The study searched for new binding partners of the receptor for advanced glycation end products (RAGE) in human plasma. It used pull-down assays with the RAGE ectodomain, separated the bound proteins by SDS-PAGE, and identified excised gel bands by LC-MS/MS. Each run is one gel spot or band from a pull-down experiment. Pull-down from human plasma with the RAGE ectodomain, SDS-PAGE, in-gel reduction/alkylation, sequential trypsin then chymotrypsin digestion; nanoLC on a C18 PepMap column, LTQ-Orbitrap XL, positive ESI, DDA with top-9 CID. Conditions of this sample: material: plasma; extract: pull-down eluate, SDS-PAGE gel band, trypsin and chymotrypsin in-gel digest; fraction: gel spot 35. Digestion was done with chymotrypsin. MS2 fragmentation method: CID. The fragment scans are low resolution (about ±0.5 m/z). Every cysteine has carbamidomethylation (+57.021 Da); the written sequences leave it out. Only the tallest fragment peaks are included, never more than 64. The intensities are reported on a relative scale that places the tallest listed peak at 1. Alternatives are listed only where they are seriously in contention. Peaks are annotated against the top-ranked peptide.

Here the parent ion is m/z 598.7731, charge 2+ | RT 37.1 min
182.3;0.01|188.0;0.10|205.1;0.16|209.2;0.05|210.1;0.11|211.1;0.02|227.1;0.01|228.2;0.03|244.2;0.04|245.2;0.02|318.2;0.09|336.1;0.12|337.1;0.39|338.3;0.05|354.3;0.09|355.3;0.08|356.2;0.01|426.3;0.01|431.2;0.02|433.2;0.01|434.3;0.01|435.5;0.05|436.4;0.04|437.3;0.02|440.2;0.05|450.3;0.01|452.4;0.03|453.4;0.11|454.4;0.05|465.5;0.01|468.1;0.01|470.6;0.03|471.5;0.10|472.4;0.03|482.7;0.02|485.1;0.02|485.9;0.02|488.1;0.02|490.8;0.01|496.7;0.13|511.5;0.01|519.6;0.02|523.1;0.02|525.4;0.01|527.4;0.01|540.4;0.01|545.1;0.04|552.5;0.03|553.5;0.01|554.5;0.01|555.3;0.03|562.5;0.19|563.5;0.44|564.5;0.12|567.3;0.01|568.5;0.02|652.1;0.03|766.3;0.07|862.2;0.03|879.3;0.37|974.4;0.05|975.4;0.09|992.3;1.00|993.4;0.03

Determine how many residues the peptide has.
9 residues.

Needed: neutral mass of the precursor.
Take the m/z, subtract 1.00728, multiply what remains by 2, and you get 1195.532 Da.

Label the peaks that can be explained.
y1 at 205.1 | y2 at 318.2 | y3 at 431.2 | b4 at 523.1 | b5 at 652.1 | b6 at 766.3 | b7-NH3 at 862.2 | b7 at 879.3 | b8-H2O at 974.4 | b8-NH3 at 975.4 | b8 at 992.3 | b8 M+1 at 993.4

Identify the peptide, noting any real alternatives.
CFSQENIIW (99%)

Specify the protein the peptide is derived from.
Cartilage oligomeric matrix protein (COMP, P49747), residues 726 to 734; it is shared, with other genes numbering 2.

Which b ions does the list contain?
b4, b5, b6, b7 and b8.

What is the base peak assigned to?
The identity of the m/z 992.3 peak is b8: the first 8 residues (CFSQENII), charge 1+.